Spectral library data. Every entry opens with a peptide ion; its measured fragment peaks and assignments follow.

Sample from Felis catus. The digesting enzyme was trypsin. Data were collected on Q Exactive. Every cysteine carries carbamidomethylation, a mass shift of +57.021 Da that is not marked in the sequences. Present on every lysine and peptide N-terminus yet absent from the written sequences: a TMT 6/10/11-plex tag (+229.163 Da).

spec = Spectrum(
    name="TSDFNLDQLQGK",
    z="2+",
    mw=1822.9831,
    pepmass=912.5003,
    mzs=[120.081, 173.150, 175.156, 186.154, 188.159, 229.169, 230.170, 244.094, 248.182, 262.120, 287.192, 303.223, 331.219, 376.276, 390.257, 400.238, 418.250, 432.296, 433.298, 436.264, 461.295, 515.267, 532.276, 533.277, 544.329, 561.356, 652.355, 674.441, 680.344, 697.370, 766.397, 784.489, 785.474, 794.389, 802.499, 879.476, 889.992, 890.471, 903.494, 903.990, 907.470, 917.528, 924.506, 1021.497, 1022.500, 1022.718, 1030.606, 1039.527, 1122.552, 1127.628, 1144.656, 1150.562, 1151.547, 1235.631, 1263.650, 1291.719, 1391.695, 1406.734, 1448.716, 1493.764, 1594.816, 1649.833, 1666.869, 1667.866],
    intensities=[670, 875, 998, 625, 792, 447, 10000, 196, 411, 172, 230, 1262, 2158, 1637, 362, 186, 1137, 176, 5172, 237, 421, 219, 208, 7887, 828, 3216, 222, 1427, 1083, 210, 569, 471, 1236, 2494, 3272, 458, 181, 192, 1220, 2358, 1075, 1346, 204, 225, 5251, 174, 628, 449, 368, 206, 820, 1814, 686, 541, 952, 1763, 759, 387, 214, 467, 196, 456, 1382, 1587],
    ann=["imm. F", "", "", "", "", "", "intact tag", "int DQ", "", "int FN", "", "a1", "b1", "y1", "a2", "b2-18", "b2", "", "y2", "", "", "b3-18", "", "b3", "y3-17", "y3", "a4", "y4", "b4", "", "a5", "", "y5-17", "b5", "y5", "a6", "", "", "prec-18^2", "prec-17^2", "b6", "y6", "", "", "b7", "", "y7", "", "", "y8-17", "y8", "b8", "", "", "b9", "y9", "b10", "y10", "b11", "y11", "", "", "", ""]
)
Certainty: 99%

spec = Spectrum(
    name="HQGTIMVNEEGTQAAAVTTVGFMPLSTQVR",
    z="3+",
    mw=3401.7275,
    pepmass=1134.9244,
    mzs=[110.072, 120.081, 138.055, 168.066, 175.120, 204.087, 227.103, 230.170, 248.181, 331.218, 359.214, 376.277, 383.725, 449.245, 460.223, 495.288, 498.776, 505.319, 555.799, 574.267, 576.354, 593.309, 594.315, 620.327, 684.842, 713.347, 728.335, 754.878, 760.904, 766.444, 772.386, 793.386, 800.462, 802.451, 818.895, 827.905, 828.919, 863.431, 863.922, 897.479, 898.944, 921.453, 921.963, 931.493, 934.456, 996.552, 1039.188, 1044.549, 1044.881, 1045.197, 1078.562, 1100.533, 1110.571, 1166.573, 1234.642, 1239.623, 1272.623, 1335.689, 1436.755, 1444.195, 1488.721, 1489.255, 1489.714, 1535.805],
    intensities=[1415, 1344, 1908, 676, 839, 835, 388, 5197, 7365, 684, 1502, 1680, 693, 923, 629, 606, 571, 589, 688, 658, 943, 583, 621, 1049, 778, 632, 826, 1358, 617, 1386, 599, 661, 2153, 3580, 938, 1269, 652, 1609, 1498, 1477, 1643, 682, 1413, 1004, 872, 1723, 543, 1542, 3380, 10000, 963, 668, 707, 707, 966, 722, 664, 891, 1767, 592, 626, 1226, 941, 757],
    ann=["imm. H", "imm. F", "", "", "y1", "", "", "intact tag", "", "", "", "", "b5^2", "b6^2", "", "b2", "b7^2", "", "b8^2", "", "", "", "", "b9^2", "b10^2", "b11^2", "", "b12-18^2", "", "b5", "", "", "y7", "", "b13-18^2", "b13^2", "", "b14^2", "", "b6", "b15^2", "", "", "y8", "b16^2", "b7", "", "", "", "", "y9", "", "b8", "", "y11", "b9", "", "y12", "y13", "", "", "", "", "y14"]
)
Certainty: 90%

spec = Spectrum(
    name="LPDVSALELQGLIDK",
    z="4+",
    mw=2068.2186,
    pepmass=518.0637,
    mzs=[101.071, 102.055, 112.087, 120.081, 136.076, 143.118, 149.045, 157.134, 167.056, 168.077, 169.062, 171.112, 175.119, 183.112, 185.128, 186.088, 197.129, 215.139, 225.043, 225.124, 226.130, 229.118, 230.170, 239.095, 242.149, 243.133, 282.144, 286.139, 299.062, 299.171, 314.169, 315.258, 318.706, 343.255, 344.976, 353.182, 356.217, 362.215, 371.223, 376.276, 397.736, 415.033, 432.762, 491.303, 554.330, 555.334, 565.318, 604.388, 634.341, 652.351, 654.402, 723.423, 724.409, 733.409, 741.429, 751.415, 774.492, 812.471, 878.526, 925.542, 1054.578, 1055.600],
    intensities=[1051, 1068, 412, 3689, 1088, 925, 1187, 499, 1691, 302, 313, 276, 563, 271, 366, 1047, 420, 1110, 363, 560, 292, 292, 4741, 289, 1154, 1987, 563, 547, 5620, 1077, 321, 1421, 367, 4614, 1509, 1030, 296, 1326, 304, 7021, 1628, 439, 316, 10000, 402, 9277, 422, 4771, 1401, 1676, 2264, 2859, 480, 410, 1560, 1113, 1873, 3152, 467, 373, 1182, 507],
    ann=["imm. Q", "imm. E", "", "", "", "int GL-28", "", "int AL-28", "", "", "", "int GL", "", "", "int AL", "int QG", "", "int LE-28", "", "int LE-18", "", "int ID", "intact tag", "", "int LQ", "int LE", "", "", "", "int LQG", "int ALE", "a1", "", "b1", "", "", "int LEL", "", "", "y1", "", "", "", "y2", "", "b3", "", "y3", "", "", "b4", "b5-18", "", "", "b5", "", "y5", "b6", "", "", "", ""]
)
Certainty: 99%

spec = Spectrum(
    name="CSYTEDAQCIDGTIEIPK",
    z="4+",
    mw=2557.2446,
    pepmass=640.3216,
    mzs=[101.071, 102.056, 110.072, 116.017, 120.081, 133.043, 136.076, 158.095, 159.077, 175.120, 175.156, 215.139, 226.083, 227.067, 227.104, 230.170, 237.168, 243.134, 245.077, 246.128, 248.181, 256.093, 262.152, 266.692, 315.260, 343.255, 362.169, 369.178, 376.277, 389.149, 390.201, 393.233, 426.691, 430.284, 437.254, 456.337, 457.207, 472.329, 473.329, 477.232, 477.324, 484.205, 506.320, 528.334, 528.730, 561.354, 564.356, 586.410, 592.836, 666.345, 672.773, 715.451, 733.375, 741.344, 777.394, 870.387, 880.951, 881.466, 910.427, 985.416, 986.403, 1056.450, 1123.662, 1184.498],
    intensities=[690, 1071, 1305, 349, 2488, 1245, 1804, 235, 239, 836, 392, 476, 484, 345, 514, 6128, 2394, 571, 497, 646, 981, 446, 239, 2236, 236, 659, 364, 447, 4932, 446, 548, 646, 384, 410, 433, 435, 238, 408, 10000, 935, 726, 604, 952, 616, 476, 679, 1902, 496, 627, 419, 516, 521, 860, 1077, 233, 685, 531, 447, 428, 2244, 740, 903, 391, 866],
    ann=["imm. Q", "imm. E", "", "", "", "imm. C(cam)", "imm. Y", "", "int GT", "", "", "int TI", "", "int ED-18", "", "intact tag", "y2^2", "int IE", "int ED", "", "", "", "", "", "", "", "", "", "y1", "int CID", "b1", "", "", "", "", "", "", "", "y2", "b2", "", "", "", "", "", "", "", "y3", "", "", "", "y4", "", "b4", "", "b5", "", "", "", "b6", "", "b7", "", "b8"]
)
Certainty: 99%